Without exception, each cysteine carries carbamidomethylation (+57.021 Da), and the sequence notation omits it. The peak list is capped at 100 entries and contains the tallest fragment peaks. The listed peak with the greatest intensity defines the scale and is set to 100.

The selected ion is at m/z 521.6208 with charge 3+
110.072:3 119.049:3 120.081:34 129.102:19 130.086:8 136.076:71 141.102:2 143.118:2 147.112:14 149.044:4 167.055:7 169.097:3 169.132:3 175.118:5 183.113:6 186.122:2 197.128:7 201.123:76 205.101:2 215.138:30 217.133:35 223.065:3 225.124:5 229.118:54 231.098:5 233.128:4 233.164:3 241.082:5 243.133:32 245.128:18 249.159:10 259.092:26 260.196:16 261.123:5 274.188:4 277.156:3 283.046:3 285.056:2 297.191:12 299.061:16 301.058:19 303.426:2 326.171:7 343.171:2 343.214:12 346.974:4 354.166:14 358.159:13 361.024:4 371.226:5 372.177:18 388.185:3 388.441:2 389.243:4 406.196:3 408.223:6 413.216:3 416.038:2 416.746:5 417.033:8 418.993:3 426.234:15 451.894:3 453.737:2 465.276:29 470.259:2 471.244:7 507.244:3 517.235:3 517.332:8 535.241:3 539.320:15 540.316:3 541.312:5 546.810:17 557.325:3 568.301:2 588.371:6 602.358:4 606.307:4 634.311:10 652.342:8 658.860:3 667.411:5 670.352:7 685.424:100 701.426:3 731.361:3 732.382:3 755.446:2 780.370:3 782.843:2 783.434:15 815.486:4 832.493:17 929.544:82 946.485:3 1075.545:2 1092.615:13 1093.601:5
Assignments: y1 147.112; y2 260.196; y3 389.243; y4 517.332; y5 588.371; y6 685.424; y6++ 343.214; y7 832.493; y7++ 416.746; y8 929.544; y8++ 465.276; y9 1092.615; y9++ 546.810; y12++ 732.382; b2 229.118; b3 358.159; b4 471.244; b5 634.311; b6 731.361; y1-H2O 129.102; y1-NH3 130.086; y3-H2O 371.226; y6-H2O 667.411; y11-H2O++ 658.860; a2 201.123; int. PA-CO 141.102; int. PA 169.097; int. EL-CO 215.138; int. PF-CO 217.133; int. EL-H2O 225.124; int. EE-CO 231.098; int. YP-CO 233.128; int. EE-H2O 241.082; int. EL 243.133; int. PF 245.128; int. LY-CO 249.159; int. EE 259.092; int. YP 261.123; int. LY 277.156; int. PAK 297.191; int. EEL-H2O 354.166; int. EEL 372.177; int. ELY-H2O 388.185; int. ELY 406.196; int. PFPA 413.216; int. PAKE 426.234; int. EELY 535.241; int. PAKEI 539.320; int. PFPAK 541.312; int. PFPAKE 670.352; imm F 120.081; imm Y 136.076
Sequence: VEELYPFPAKEIK - confident, 99%
Modified residues: none; Calculated monoisotopic mass: 1561.8392 Da; Error: +0.9 ppm; Matched intensity: 81%; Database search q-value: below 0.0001; Residues whose order the peaks leave open: none

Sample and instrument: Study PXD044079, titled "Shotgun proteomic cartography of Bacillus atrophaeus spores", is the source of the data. This sample is of Bacillus atrophaeus ATCC 9372 origin. Sample details: strain: ATCC 9372; material: spores; extract: SDS-PAGE single band, trypsin digest. The digest was prepared with trypsin. Source instrument: Q Exactive HF.